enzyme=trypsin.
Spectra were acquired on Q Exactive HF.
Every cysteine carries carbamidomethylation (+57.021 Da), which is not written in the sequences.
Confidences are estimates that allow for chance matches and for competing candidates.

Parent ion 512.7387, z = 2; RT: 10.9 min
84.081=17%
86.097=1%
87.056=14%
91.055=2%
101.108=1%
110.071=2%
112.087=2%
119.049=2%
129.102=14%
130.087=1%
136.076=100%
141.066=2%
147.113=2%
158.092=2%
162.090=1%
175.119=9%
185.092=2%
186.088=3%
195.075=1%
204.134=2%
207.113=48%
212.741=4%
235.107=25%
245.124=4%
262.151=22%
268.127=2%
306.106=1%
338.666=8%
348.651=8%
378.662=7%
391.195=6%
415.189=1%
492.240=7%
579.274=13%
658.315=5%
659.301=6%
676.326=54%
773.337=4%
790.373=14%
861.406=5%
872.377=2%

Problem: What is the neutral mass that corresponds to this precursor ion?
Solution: 1023.463 Da, where the mass equals 2 times (m/z − 1.00728).

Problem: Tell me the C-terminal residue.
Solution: It is arginine (R).

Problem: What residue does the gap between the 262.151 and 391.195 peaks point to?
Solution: Gap of 129.044 observed, consistent with residue mass 129.043 for glutamate (E).

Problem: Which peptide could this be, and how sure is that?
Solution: YANPSTESR
Confidence in the match: 99%

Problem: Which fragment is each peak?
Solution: 87.056 N immonium; 112.087 R-NH3 immonium; 136.076 Y immonium; 158.092 y1-NH3; 175.119 y1; 185.092 int(PS); 186.088 int(AN); 207.113 a2; 235.107 b2; 245.124 y2-NH3; 262.151 y2; 338.666 y6++; 391.195 y3; 492.240 y4; 579.274 y5; 658.315 y6-H2O; 659.301 y6-NH3; 676.326 y6; 773.337 y7-NH3; 790.373 y7; 861.406 y8

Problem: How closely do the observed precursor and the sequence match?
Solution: theoretical_mz=512.7383; error=+0.7 ppm.

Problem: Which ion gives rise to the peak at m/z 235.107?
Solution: Peak m/z 235.107 -> b2: the first 2 residues (YA), charge 1+.

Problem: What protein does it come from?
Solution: Ferrochelatase (hemH, A0A1I7MWB5, Hyphomicrobium facile), residues 130 to 138.

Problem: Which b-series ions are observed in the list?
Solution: b2.